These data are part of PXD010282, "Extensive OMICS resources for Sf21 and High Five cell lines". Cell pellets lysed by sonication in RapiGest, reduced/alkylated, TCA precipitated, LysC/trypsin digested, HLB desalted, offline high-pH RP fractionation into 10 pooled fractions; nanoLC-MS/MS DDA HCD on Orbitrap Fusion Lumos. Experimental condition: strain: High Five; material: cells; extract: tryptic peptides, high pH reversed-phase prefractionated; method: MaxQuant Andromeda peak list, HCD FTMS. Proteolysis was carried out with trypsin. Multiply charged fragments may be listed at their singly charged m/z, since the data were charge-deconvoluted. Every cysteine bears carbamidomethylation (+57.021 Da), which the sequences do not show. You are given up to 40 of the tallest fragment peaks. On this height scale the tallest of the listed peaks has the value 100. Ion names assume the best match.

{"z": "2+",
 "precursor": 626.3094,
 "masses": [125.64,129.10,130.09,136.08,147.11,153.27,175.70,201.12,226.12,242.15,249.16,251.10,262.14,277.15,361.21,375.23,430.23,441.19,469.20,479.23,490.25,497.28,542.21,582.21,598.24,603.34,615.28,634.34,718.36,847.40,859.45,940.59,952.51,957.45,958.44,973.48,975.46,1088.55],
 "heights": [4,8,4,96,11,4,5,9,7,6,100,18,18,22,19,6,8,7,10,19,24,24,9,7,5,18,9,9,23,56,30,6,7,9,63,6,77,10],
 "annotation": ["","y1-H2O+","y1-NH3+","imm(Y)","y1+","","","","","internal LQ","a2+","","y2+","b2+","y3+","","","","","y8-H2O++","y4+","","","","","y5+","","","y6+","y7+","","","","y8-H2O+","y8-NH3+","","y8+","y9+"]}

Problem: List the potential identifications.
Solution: YLQEDIEVDK
P(correct): 0.99
Lower-ranked matches: n/a

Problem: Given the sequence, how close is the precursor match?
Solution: The deviation from the calculated m/z of 626.3088 is +1.0 ppm.

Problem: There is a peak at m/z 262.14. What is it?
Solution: m/z 262.14 is identified as y2+, representing the last 2 residues (DK), charge 1+.